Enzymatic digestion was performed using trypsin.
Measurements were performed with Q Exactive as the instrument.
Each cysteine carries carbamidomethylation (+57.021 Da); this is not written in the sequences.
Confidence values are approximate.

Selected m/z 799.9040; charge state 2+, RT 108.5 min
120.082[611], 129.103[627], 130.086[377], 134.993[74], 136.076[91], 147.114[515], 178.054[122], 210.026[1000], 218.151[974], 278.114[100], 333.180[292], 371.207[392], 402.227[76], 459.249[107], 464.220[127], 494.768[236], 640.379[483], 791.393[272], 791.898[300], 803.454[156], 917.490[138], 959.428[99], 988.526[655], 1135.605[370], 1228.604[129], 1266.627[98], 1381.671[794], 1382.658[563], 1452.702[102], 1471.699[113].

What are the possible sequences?
RVDVAVYNAFMDAK
Confidence: 99%

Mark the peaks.
147.114 (y1); 218.151 (y2); 333.180 (y3); 464.220 (y4); 959.428 (y8); 1228.604 (y11); 371.207 (b3); 640.379 (b6); 803.454 (b7); 402.227 (b7^2); 917.490 (b8); 459.249 (b8^2); 988.526 (b9); 494.768 (b9^2); 1135.605 (b10); 1266.627 (b11); 1381.671 (b12); 1452.702 (b13); 129.103 (y1-H2O); 130.086 (y1-NH3); 791.393 (precursor-NH3^2); 278.114 (int. YN); 120.082 (immonium F); 136.076 (immonium Y); 791.898 (precursor-NH3^2 iso1)